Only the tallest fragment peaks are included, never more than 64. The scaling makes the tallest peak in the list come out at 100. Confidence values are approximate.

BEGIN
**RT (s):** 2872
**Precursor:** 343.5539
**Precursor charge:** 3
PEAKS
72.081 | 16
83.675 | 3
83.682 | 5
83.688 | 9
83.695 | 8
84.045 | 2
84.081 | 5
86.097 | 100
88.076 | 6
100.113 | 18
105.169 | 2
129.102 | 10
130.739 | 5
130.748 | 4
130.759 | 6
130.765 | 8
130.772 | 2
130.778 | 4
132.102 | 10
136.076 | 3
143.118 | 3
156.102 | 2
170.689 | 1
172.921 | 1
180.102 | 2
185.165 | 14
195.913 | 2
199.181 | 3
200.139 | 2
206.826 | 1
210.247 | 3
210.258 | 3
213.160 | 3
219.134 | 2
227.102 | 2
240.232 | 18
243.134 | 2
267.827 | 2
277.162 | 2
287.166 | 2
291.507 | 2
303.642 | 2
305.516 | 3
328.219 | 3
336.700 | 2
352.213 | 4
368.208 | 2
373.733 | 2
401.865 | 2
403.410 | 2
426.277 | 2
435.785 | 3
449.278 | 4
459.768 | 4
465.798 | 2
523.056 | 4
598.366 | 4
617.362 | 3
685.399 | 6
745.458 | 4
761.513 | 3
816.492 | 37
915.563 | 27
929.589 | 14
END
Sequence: IVAKRLESL (firm)
Elemental formula: C46H85N13O13
Calculated monoisotopic mass: 1027.6390 Da
Precursor mass error: +0.9 ppm
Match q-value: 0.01
Marked peaks: 132.102 -> y1, 219.134 -> y2, 617.362 -> y5, 745.458 -> y6, 816.492 -> y7, 915.563 -> y8, 213.160 -> b2, 449.278 -> b8++, 185.165 -> a2, 200.139 -> int AK, 243.134 -> int LE, 72.081 -> Imm-V, 84.045 -> Imm-E-H2O, 84.081 -> Imm-K-NH3, 86.097 -> Imm-L/I

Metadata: The sample was obtained from Homo sapiens. Recorded for this sample: material: lung tumor tissue; clinical group: non-small cell lung carcinoma; extract: MHC class I immunoprecipitation (W6/32), eluted peptides. The peptides were not produced by a protease digestion step. Acquisition was done on orbitrap.